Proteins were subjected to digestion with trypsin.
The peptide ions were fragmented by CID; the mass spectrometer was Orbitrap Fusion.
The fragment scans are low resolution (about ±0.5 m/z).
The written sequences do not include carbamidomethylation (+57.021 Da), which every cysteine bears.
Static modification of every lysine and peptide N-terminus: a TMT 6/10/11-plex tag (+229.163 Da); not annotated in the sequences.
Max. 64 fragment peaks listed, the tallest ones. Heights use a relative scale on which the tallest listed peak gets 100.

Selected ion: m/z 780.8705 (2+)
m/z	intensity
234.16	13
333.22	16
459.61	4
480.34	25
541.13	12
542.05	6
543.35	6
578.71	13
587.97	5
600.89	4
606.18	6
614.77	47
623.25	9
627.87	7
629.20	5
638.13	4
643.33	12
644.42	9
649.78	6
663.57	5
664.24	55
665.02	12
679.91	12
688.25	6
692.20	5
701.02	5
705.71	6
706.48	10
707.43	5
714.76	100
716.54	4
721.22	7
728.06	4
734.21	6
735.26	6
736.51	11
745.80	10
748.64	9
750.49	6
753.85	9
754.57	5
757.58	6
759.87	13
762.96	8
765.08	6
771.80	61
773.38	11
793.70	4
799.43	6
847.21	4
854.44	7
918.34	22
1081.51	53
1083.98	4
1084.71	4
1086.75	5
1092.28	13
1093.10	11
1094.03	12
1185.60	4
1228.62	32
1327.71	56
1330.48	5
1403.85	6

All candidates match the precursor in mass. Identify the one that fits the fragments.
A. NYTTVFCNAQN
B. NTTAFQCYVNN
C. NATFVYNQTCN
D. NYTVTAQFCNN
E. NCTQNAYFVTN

Answer: E, NCTQNAYFVTN. Matches among the b and y ions: 1 for A, 0 for B, 2 for C, 2 for D and 10 for E.

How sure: secure
Peak annotations: 234.16: y2, 333.22: y3, 480.34: y4, 643.33: y5, 771.80: precursor-H2O²⁺, 918.34: b6, 1081.51: b7, 1228.62: b8, 1327.71: b9